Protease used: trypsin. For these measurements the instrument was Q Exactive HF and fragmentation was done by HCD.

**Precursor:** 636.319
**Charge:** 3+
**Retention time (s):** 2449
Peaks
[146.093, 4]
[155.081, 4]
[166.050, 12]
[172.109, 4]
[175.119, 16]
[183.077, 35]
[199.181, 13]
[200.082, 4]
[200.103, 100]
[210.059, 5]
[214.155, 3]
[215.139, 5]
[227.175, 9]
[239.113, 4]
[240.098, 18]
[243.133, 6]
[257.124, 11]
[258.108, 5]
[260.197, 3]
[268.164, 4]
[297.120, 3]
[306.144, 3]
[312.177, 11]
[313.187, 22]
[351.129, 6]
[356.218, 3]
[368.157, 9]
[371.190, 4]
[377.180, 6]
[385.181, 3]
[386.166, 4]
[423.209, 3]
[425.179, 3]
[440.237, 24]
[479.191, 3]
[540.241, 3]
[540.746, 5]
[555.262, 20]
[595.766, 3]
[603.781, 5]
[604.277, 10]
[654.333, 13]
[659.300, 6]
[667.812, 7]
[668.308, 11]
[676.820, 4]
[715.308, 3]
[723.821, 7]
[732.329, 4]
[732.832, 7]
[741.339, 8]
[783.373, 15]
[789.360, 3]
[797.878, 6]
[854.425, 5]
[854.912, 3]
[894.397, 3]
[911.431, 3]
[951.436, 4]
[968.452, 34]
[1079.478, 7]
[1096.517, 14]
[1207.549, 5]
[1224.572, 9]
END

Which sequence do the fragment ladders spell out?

A precursor at m/z 636.319 with charge 3+ means a neutral mass of 1905.935 Da.

Stepping through the y ions from the C-terminus, beginning from water plus a proton (19.018):
y1 175.119: +156.101 = R
y2 312.177: +137.058 = H
y3 440.237: +128.060 = Q
y4 555.262: +115.025 = D
y5 654.333: +99.071 = V
y6 783.373: +129.040 = E
y7 911.431: +128.058 = Q
y8 968.452: +57.021 = G
y9 1096.517: +128.065 = Q
y10 1224.572: +128.055 = Q
Last y -> MH+ (whole peptide): 682.37 = a stretch of undetermined residues

b series, read from the N-terminus, beginning at a proton (1.007):
b2 200.103: +199.096 = a gap that could be A + Q
b3 313.187: +113.084 = L/I

Across the two ladders, b 313.187 to the complement of y 1224.572: 370.19 = a stretch of undetermined residues

Reading, N- to C-terminus: [199.096]L[370.19]QQGQEVDQHR (unresolved stretches are given as masses). Each L may be isoleucine.

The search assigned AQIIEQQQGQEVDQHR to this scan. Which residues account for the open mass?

- AQ: calculated 199.096, observed 199.096
- IEQ: calculated 370.185, observed 370.19
The peptide's calculated mass is 1905.929 Da.

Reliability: 0.99
Matched peaks: 200.10 b(2); 183.08 b(2)-NH3; 968.45 y(8); 440.24 y(3); 313.19 b(3); 555.26 y(4); 240.10 int. EQ-H2O; 175.12 y(1); 783.37 y(6); 1096.52 y(9); 199.18 int. II-CO; 654.33 y(5); 257.12 int. QQ; 668.31 y(11)-NH3^2; 312.18 y(2); 604.28 y(10)-NH3^2; 227.18 int. II; 1224.57 y(10); 368.16 int. EQQ-H2O; 741.34 y(12)^2; 667.81 y(11)-H2O^2; 1079.48 y(9)-NH3; 732.83 y(12)-NH3^2; 797.88 y(13)^2; 243.13 int. IE; 258.11 int. EQ; 215.14 int. IE-CO; 1207.55 y(10)-NH3; 603.78 y(10)-H2O^2; 854.43 y(14)^2; 172.11 a(2); 732.33 y(12)-H2O^2; 951.44 y(8)-NH3; 371.19 int. IEQ; 676.82 y(11)^2; 386.17 int. EQQ; 789.36 y(13)-NH3^2; 423.21 y(3)-NH3; 894.40 y(7)-NH3; 540.24 y(9)-NH3^2; 911.43 y(7); 385.18 int. QQQ; 356.22 int. IIE